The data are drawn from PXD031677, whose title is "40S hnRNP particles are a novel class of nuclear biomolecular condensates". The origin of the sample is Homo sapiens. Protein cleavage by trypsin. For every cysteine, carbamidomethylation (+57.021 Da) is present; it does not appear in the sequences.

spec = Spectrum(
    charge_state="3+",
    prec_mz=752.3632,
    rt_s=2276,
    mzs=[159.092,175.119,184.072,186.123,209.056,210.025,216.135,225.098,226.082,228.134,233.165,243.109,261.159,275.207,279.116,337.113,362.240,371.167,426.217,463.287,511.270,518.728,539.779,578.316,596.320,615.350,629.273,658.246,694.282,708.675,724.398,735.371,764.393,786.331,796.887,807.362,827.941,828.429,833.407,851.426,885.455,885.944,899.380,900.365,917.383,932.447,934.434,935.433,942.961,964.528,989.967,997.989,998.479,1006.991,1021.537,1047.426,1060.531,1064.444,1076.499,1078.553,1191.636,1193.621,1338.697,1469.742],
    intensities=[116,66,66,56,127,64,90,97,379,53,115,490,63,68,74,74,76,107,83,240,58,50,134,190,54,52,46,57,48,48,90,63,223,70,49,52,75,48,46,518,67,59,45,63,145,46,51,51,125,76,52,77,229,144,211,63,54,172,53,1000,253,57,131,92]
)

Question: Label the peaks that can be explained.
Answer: y2 +KK (275.207), y3 +S (362.240), y4 +T (463.287), y5 +D (578.316), y6 +W (764.393), y7 +S (851.426), y7(2+) (426.217), y9 +GL (1021.537), y9(2+) (511.270), y10 +G (1078.553), y10(2+) (539.779), y11 +I (1191.636), y11(2+) (596.320), y12 +F (1338.697), y13 +M (1469.742), y13(2+) (735.371), y15(2+) +GK (827.941), y16(2+) +D (885.455), y17(2+) +D (942.961), y18(2+) +Q (1006.991), b2 +NQ (243.109), b3 +Q (371.167), b6 +DDG (658.246), b7 +K (786.331), b8 +M (917.383), b9 +F (1064.444), y7-H2O (833.407), y10-H2O (1060.531), y18-H2O(2+) (997.989), y18-NH3(2+) (998.479), b2-H2O (225.098), b2-NH3 (226.082), b9-NH3 (1047.426), int(GK) (186.123), int(SK) (216.135), int(IGG) (228.134), int(FI-CO) (233.165), int(FI) (261.159), int(MF) (279.116), imm W (159.092)

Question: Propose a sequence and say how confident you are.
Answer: NQQDDGKMFIGGLSWDTSKK (very strong, 99%)

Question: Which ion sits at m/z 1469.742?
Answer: m/z 1469.742: y13, the last 13 residues (MFIGGLSWDTSKK), charge 1+.